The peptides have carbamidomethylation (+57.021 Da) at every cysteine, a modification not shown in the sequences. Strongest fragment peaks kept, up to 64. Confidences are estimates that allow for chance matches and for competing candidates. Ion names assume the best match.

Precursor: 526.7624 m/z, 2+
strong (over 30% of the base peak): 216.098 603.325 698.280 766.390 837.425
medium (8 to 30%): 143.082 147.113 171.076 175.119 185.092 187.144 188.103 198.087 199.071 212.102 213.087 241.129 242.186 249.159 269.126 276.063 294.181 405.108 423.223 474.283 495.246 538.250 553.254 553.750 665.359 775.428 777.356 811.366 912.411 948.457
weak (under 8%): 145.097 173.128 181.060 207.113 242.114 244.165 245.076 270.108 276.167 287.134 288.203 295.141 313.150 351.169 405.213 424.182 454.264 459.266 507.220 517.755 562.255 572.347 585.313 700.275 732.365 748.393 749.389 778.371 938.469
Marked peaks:
* 175.119 = y(1)
* 288.203 = y(2)
* 474.283 = y(3)
* 603.325 = y(4)
* 766.390 = y(5)
* 837.425 = y(6)
* 938.469 = y(7)
* 216.098 = b(2)
* 287.134 = b(3)
* 585.313 = y(4)-H2O
* 198.087 = b(2)-H2O
* 199.071 = b(2)-NH3
* 269.126 = b(3)-H2O
* 270.108 = b(3)-NH3
* 188.103 = a(2)
* 517.755 = p-H2O 2+
Peptide: NTAYEWIR
Chance of being right: 99%
Elemental formula: C48H69N13O14
Calculated mass: 1051.5087 Da
Precursor mass error: +1.5 ppm
Backbone bonds with an ion: 7 of 7
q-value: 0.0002
Order not shown by the fragments: none

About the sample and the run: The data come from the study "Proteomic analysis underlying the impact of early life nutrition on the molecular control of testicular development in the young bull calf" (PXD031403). The origin of the sample is Bos taurus. Conditions of this sample: material: testes parenchyma. The proteins were cleaved with trypsin. Precursors were fragmented using HCD; instrument: Q Exactive.